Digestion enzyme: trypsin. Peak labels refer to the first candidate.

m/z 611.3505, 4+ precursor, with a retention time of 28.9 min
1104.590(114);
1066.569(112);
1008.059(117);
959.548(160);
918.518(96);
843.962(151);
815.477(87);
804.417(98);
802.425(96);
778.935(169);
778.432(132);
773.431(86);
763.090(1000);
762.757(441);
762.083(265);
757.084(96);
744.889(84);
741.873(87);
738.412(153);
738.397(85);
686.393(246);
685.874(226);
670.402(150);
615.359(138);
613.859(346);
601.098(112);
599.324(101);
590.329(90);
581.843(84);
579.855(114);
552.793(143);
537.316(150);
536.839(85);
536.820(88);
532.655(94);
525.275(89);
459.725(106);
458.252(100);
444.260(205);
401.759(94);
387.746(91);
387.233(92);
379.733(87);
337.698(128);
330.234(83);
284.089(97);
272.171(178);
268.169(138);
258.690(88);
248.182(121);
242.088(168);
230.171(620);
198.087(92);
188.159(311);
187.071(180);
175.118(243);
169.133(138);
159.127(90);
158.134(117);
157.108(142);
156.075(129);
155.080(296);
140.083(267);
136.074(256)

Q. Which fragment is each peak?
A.
175.118	y1+ +R
272.171	y2+ +P
379.733	y4++ +EK[+229.1629]
444.260	y5++ +E
685.874	y10++
959.548	b5+
536.820	b6++ +L
613.859	b8++ +PG
670.402	b9++ +L
778.432	b11++ +TD
157.108	y1-H2O+
230.171	whole tag
778.935	b11++ isotope

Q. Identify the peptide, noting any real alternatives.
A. [+229.1629]-K[+229.1629]GEGELPGLTDEEK[+229.1629]PR, 99%

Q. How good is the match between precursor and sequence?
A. Calculated m/z: 611.3506; error: -0.2 ppm.